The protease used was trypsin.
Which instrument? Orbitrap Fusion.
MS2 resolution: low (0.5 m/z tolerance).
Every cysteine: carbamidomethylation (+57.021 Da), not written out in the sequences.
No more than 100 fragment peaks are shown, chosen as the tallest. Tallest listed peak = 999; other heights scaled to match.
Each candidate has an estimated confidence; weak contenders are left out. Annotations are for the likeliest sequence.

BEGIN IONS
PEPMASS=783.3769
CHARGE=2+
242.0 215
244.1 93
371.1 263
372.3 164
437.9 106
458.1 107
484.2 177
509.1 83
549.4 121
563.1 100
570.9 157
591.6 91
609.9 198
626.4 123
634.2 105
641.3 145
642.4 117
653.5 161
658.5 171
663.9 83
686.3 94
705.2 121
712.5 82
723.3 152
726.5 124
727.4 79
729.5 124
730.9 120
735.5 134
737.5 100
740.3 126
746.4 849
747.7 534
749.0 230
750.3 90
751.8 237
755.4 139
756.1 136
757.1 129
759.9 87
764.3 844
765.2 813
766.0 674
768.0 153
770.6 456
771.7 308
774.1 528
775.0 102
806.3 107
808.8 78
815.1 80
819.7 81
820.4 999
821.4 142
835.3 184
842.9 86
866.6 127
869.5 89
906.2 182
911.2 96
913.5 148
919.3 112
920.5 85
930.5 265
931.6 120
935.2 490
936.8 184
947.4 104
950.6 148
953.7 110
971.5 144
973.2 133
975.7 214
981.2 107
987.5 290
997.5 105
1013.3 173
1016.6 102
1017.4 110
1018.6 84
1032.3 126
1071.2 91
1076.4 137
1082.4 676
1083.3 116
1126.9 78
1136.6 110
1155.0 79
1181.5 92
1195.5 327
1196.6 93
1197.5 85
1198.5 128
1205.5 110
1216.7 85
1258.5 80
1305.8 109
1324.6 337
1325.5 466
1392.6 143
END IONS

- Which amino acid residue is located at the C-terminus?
  Arginine, written R.

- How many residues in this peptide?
  14 residues in total.

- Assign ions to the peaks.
  242.0 b2+ | 371.1 b3+ | 484.2 b4+ | 549.4 y5+ | 723.3 y7+ | 746.4 b6+ | 774.1 precursor-H2O++ | 820.4 y8+ | 821.4 y8+ 13C | 930.5 b8+ | 931.6 b8+ 13C | 935.2 y9+ | 1017.4 b9+ | 1018.6 b9+ 13C | 1082.4 y10+ | 1083.3 y10+ 13C | 1195.5 y11+ | 1196.6 y11+ 13C | 1324.6 y12+

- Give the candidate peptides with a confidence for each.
    IQELM(+15.99)DPSSSSSLR: 99%

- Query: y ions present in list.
  y5, y7, y8, y9, y10, y11 and y12.

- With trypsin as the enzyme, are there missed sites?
  None present.

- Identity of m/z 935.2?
  It is y9+ at m/z 935.2: the last 9 residues (DPSSSSSLR), charge 1+.